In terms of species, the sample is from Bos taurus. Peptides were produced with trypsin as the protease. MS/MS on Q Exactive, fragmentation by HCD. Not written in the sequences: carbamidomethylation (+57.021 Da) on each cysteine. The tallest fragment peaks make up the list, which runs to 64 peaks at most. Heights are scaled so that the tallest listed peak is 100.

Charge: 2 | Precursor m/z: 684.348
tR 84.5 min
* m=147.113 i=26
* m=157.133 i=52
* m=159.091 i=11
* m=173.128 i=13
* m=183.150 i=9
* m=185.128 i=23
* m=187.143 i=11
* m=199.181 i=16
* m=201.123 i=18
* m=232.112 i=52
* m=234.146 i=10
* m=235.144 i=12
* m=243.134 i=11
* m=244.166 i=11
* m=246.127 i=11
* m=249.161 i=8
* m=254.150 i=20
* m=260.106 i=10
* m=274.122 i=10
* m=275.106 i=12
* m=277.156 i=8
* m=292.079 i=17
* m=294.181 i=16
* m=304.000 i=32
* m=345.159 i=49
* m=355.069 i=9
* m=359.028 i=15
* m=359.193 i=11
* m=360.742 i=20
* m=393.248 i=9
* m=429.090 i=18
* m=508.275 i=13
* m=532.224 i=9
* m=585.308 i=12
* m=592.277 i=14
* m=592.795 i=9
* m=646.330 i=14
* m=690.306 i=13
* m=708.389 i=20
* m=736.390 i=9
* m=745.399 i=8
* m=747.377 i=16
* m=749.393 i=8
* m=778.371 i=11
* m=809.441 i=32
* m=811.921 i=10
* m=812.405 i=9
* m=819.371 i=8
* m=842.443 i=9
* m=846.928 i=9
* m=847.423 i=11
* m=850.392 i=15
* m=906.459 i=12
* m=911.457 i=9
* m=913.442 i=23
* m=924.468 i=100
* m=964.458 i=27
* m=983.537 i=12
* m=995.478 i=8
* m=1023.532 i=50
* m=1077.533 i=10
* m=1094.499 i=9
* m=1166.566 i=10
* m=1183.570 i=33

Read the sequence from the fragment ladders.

The precursor, m/z 684.348 with charge state 2+, has neutral mass 1366.681 Da.

The y series goes from the C-terminus, and its starting value is water plus a proton (19.018):
y1 147.113: +128.095 = K
y2 294.181: +147.068 = F
y3 393.248: +99.067 = V
y4 508.275: +115.027 = D
y6 708.389: +200.114 = a gap, perhaps L/I + S, or T + V
y7 809.441: +101.052 = T
y8 924.468: +115.027 = D
y9 1023.532: +99.064 = V
y10 1183.570: +160.038 = C(+57.02)
Spacing between the final y ion and MH+: 184.12 = a gap, perhaps A + L/I

b ladder, starting at 1.007 for a proton, read from the N-terminus:
b2 185.128: +184.121 = a gap, perhaps A + L/I
b3 345.159: +160.031 = C(+57.02)

These singly charged ions give only part of the sequence: [184.121 Da]CVDT[200.114 Da]DVFK.

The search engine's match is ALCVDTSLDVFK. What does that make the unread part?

184.121 Da is AL, whose residues add up to 184.121.
200.114 Da is SL, whose residues add up to 200.116.
The peptide's calculated mass is 1366.680 Da.

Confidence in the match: 0.99
Peaks accounted for: 147.113 is y1, 157.133 is a2, 173.128 is SL-CO internal, 185.128 is b2, 201.123 is SL internal, 232.112 is CV-CO internal, 246.127 is LC-CO internal, 260.106 is CV internal, 274.122 is LC internal, 277.156 is y2-NH3, 294.181 is y2, 345.159 is b3, 393.248 is y3, 508.275 is y4, 708.389 is y6, 809.441 is y7, 906.459 is y8-H2O, 924.468 is y8, 1023.532 is y9, 1183.570 is y10